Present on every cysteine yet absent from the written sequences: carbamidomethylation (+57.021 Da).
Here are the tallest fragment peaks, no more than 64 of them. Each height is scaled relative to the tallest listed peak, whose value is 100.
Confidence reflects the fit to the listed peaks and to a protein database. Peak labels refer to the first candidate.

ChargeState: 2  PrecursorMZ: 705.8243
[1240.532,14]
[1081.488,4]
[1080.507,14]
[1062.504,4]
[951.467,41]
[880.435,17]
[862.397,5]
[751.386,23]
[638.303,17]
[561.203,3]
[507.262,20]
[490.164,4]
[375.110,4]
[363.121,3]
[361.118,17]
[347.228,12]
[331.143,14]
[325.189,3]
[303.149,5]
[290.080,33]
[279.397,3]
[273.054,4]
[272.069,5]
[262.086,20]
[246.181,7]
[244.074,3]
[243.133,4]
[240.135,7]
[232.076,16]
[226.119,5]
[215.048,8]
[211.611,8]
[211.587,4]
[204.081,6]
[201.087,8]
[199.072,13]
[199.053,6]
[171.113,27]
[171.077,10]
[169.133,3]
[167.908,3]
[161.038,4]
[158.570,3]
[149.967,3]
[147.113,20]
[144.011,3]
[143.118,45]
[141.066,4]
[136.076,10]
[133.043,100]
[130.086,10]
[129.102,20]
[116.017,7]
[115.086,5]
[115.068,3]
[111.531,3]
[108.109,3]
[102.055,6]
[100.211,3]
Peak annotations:
- 102.055: imm E
- 129.102: y1-H2O+
- 130.086: y1-NH3+
- 133.043: imm C(cam)
- 143.118: a2+
- 147.113: y1+
- 171.113: b2+
- 201.087: internal EA
- 204.081: internal AC-CO
- 232.076: internal AC
- 243.133: internal EL
- 244.074: internal CT-H2O
- 246.181: y2+
- 262.086: internal CT
- 272.069: internal CE-H2O
- 290.080: internal CE
- 303.149: a3+
- 331.143: b3+
- 347.228: y3+
- 361.118: internal ACE
- 490.164: internal CEAE
- 507.262: y4+
- 638.303: y5+
- 751.386: y6+
- 880.435: y7+
- 951.467: y8+
- 1062.504: y9-H2O+
- 1080.507: y9+
- 1240.532: y10+
Call: VACEAELMCTVK 99%
Molecular formula: C57H99N15O20S3 | Monoisotopic mass: 1409.6353 Da | Error: -0.9 ppm | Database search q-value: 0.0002 | From protein: 3-hydroxyacyl-[acyl-carrier-protein] dehydratase FabZ (fabZ, Q0KA27) | Neutral mass: 1409.634 Da

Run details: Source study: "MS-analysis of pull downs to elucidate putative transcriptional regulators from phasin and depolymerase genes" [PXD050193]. The material is from Cupriavidus necator H16. Conditions of this sample: strain: Re2058/pCB113 (derived from H16); material: promoter pull-down eluate from crude protein extract; medium: mineral salts medium with canola oil and urea; treatment: promoter DNA pull-down. Proteolysis: trypsin. Source instrument: Q Exactive HF. Fragment peaks have been charge-reduced to 1+ wherever their charge could be determined.